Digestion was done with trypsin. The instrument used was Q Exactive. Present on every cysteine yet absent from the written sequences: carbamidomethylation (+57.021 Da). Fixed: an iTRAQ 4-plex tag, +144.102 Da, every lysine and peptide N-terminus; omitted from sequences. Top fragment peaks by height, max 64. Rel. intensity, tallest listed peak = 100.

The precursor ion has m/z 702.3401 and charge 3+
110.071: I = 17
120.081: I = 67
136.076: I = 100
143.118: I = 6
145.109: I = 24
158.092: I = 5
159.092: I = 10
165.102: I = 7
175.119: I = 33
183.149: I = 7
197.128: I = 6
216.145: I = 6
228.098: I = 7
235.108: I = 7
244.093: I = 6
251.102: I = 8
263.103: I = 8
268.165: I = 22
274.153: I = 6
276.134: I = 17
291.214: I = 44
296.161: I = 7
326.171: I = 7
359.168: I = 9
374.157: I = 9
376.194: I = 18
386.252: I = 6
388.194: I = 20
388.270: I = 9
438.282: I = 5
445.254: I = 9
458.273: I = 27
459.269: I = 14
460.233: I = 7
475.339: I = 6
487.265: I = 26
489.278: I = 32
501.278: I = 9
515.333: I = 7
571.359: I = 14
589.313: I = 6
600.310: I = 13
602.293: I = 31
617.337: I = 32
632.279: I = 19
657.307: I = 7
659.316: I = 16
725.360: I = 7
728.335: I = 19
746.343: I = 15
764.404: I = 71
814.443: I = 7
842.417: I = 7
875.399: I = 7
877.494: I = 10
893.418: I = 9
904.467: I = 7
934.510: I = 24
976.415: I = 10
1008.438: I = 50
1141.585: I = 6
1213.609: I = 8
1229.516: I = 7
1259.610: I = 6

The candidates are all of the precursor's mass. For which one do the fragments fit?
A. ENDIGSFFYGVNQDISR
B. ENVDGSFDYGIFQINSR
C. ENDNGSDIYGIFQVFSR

Option B. The matched b and y ions number 3 for A, 15 for B and 3 for C.

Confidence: 0.99
What each peak is:
immonium F	120.081
immonium Y	136.076
cleaved tag	145.109
y1-17	158.092
y1	175.119
int(SF)	235.108
int(FD)	263.103
b1	274.153
int(FQ)	276.134
y3-17	359.168
y3	376.194
b2	388.194
a3	459.269
b3	487.265
y4	489.278
y5-17	600.310
b4	602.293
y5	617.337
b5	659.316
b6-18	728.335
b6	746.343
y6	764.404
b7-18	875.399
y7	877.494
b7	893.418
y8	934.510
b8	1008.438